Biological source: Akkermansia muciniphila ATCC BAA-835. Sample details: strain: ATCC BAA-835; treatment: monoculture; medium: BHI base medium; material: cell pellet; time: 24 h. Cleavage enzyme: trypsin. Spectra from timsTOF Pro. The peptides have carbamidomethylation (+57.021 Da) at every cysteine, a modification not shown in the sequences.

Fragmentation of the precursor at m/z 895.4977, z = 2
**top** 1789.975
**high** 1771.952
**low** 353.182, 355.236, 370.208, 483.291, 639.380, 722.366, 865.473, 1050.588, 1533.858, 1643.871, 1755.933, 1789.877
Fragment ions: 639.380 (y5) | 865.473 (y7 +PE) | 1050.588 (y9 +GK) | 1533.858 (y13) | 370.208 (b3 +QQL) | 483.291 (b4 +I) | 1643.871 (b14) | 353.182 (b3-NH3) | 1789.975 (precursor)
Rank 1: QQLIQEGKPEHLLEK
ID confidence: 90%
Modifications: none
Chemical formula: C79H132N22O25
Monoisotopic mass: 1788.9734 Da
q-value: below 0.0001
Species: Akkermansia muciniphila
Observed mass: 1788.981 Da
Order not shown by the fragments: Q5-E6, G7-K8, P9-E10, H11-E14